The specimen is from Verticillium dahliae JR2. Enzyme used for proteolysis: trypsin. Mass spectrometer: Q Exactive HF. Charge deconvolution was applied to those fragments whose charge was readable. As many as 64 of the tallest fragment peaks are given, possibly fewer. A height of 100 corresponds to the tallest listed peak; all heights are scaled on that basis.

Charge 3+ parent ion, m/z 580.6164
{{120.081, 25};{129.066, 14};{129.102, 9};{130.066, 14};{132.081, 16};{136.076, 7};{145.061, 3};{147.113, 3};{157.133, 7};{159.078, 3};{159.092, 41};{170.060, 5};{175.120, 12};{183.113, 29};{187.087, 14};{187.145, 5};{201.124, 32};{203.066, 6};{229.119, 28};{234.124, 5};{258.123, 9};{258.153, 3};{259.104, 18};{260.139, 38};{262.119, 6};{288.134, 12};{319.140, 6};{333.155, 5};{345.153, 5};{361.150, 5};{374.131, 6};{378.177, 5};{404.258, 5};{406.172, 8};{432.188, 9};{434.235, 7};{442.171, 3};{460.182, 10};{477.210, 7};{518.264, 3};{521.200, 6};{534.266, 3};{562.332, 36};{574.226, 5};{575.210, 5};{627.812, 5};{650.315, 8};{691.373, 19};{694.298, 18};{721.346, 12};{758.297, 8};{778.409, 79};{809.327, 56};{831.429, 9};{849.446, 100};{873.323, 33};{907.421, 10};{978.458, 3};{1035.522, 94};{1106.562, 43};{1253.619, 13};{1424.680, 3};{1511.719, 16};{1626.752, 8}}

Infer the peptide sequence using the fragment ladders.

The 3+ precursor at m/z 580.6164 corresponds to a neutral mass of 1738.827 Da.

y-ion series, C-terminus onward, starting at 19.018 (water plus a proton):
y1 147.113: +128.095 = K
y3 404.258: +257.145 = a mass that would fit E + K, or R + T
y5 562.332: +158.074 = a mass that would fit A + S, or G + T
y6 691.373: +129.041 = E
y7 778.409: +87.036 = S
y8 849.446: +71.037 = A
y9 1035.522: +186.076 = W
y10 1106.562: +71.040 = A
y11 1253.619: +147.057 = F
y13 1424.680: +171.061 = a mass that would fit G + N
y14 1511.719: +87.039 = S
y15 1626.752: +115.033 = D
Step from the last y ion to MH+: 113.08 = L/I

Sequence with mass gaps: LDS<gap 171.061>FAWASE<gap 158.074><gap 257.145>K. L = Leu or Ile.

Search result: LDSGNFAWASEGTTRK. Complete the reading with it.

Gap 171.061 -> GN (171.064)
Gap 158.074 -> GT (158.069)
Gap 257.145 -> TR (257.149)
The peptide's calculated mass is 1738.827 Da.

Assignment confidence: 99%
Peak identities: 120.081 = immonium F; 129.102 = y1-H2O; 145.061 = int SG; 147.113 = y1; 159.078 = int AS; 159.092 = immonium W; 201.124 = a2; 203.066 = int DS; 229.119 = b2; 234.124 = int NF-CO; 258.123 = int AW; 259.104 = int SGN; 262.119 = int NF; 319.140 = int GNF; 333.155 = int NFA; 345.153 = int WAS; 374.131 = int DSGN; 404.258 = y3; 406.172 = int SGNF; 518.264 = y9^2; 562.332 = y5; 691.373 = y6; 778.409 = y7; 831.429 = y8-H2O; 849.446 = y8; 1035.522 = y9; 1106.562 = y10; 1253.619 = y11; 1424.680 = y13; 1511.719 = y14; 1626.752 = y15